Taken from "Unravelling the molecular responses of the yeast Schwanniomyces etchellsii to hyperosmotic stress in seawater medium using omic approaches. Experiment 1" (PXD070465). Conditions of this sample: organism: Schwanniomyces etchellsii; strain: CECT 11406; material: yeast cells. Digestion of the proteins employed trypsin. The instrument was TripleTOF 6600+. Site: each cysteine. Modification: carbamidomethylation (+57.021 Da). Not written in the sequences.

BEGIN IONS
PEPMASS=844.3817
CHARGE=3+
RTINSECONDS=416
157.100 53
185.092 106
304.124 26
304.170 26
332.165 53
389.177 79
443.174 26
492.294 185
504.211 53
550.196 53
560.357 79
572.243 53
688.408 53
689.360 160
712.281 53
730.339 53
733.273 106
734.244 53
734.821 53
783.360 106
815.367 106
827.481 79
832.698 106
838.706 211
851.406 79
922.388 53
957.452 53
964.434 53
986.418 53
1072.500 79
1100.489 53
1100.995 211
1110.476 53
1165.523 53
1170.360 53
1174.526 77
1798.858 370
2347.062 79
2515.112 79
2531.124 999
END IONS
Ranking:
1) SPFGDNDPHSLQHSHADERQEK, 90%
Molecular formula: C105H155N35O39
Precursor error: +0.4 ppm
Intensity explained: 61%
Order not shown by the fragments: H9-D17, R19-K22
Annotation: 2531.124: precursor, 1798.858: y15, 838.706: precursor-NH3 3+, 689.360: y5, 185.092: b2, 733.273: b7, 815.367: y21 3+, 389.177: b4, 851.406: y14 2+, 2347.062: y20, 332.165: b3, 504.211: b5, 957.452: y16 2+, 986.418: b18 2+, 1100.489: y19 2+, 1165.523: y20-NH3 2+, 304.170: a3